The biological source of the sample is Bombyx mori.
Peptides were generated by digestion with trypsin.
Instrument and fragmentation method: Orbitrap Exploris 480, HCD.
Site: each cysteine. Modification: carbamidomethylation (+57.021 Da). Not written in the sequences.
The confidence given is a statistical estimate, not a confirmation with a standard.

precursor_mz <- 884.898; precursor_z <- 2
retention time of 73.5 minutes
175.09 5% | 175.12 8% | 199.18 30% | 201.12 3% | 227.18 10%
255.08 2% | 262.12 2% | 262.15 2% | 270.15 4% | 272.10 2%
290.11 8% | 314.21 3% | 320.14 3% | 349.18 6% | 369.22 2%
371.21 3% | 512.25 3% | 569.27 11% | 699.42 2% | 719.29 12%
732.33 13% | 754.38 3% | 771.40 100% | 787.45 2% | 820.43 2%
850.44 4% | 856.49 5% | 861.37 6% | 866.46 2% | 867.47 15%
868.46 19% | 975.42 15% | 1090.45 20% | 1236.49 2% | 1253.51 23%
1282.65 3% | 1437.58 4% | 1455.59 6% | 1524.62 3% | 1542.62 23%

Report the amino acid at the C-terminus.
Arginine, i.e. R.

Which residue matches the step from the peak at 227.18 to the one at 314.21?
gap=87.03; residue=serine (S); residue mass=87.03

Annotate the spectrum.
175.12 (y1) | 262.15 (y2) | 349.18 (y3) | 512.25 (y4) | 569.27 (y5) | 732.33 (y6) | 861.37 (y7) | 975.42 (y8) | 1090.45 (y9) | 1253.51 (y10) | 1455.59 (y11) | 1542.62 (y12) | 227.18 (b2) | 314.21 (b3) | 1236.49 (y10-NH3) | 1437.58 (y11-H2O) | 719.29 (y11-H2O^2) | 199.18 (a2) | 201.12 (IS internal) | 262.12 (SW(+15.99)-CO internal) | 272.10 (SW(+15.99)-H2O internal) | 290.11 (SW(+15.99) internal)

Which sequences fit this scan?
LISW(+15.99)YDNEYGYSSR - 0.90

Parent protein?
Glyceraldehyde-3-phosphate dehydrogenase (BmGAPDH, Q1EPM0), residues 307 to 320 (other genes whose proteins hold it: 1).

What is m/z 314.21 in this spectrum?
m/z 314.21 is b3: the first 3 residues (LIS), charge 1+.

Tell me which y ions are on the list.
y1, y2, y3, y4, y5, y6, y7, y8, y9, y10, y11 and y12.

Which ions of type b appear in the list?
b2 and b3.